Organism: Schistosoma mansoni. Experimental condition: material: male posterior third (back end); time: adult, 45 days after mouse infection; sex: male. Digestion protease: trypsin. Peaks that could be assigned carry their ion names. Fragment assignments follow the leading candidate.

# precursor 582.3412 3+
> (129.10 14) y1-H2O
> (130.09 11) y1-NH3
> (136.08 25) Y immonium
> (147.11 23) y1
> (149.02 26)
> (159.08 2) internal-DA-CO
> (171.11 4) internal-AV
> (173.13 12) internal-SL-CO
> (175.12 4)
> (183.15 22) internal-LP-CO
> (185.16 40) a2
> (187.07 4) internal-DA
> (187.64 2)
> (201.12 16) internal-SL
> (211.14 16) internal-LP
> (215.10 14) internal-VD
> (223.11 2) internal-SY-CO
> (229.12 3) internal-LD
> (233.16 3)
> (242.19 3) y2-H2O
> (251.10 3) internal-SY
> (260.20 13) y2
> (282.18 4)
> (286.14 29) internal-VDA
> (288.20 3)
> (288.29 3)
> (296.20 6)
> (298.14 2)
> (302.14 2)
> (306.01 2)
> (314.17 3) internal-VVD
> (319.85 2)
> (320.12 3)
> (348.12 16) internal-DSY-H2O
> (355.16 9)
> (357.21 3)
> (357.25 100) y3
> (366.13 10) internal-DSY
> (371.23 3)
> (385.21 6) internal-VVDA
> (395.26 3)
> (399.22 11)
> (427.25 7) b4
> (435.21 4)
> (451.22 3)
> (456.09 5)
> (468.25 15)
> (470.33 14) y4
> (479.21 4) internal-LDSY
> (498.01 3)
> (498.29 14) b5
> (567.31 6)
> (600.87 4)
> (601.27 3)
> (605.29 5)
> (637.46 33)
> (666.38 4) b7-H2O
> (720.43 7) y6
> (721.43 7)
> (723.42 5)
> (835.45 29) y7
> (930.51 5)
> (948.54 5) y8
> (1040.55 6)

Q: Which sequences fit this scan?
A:
  LVVDAVSLLDSYLPLK	99%

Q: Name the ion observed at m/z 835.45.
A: Ion: y7. m/z: 835.45. Corresponds to the last 7 residues (DSYLPLK), charge 1+.

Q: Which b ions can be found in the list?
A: b4 and b5.

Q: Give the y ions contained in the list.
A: y1, y2, y3, y4, y6, y7 and y8.

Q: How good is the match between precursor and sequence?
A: The expected m/z is 582.3414, making the error -0.3 ppm.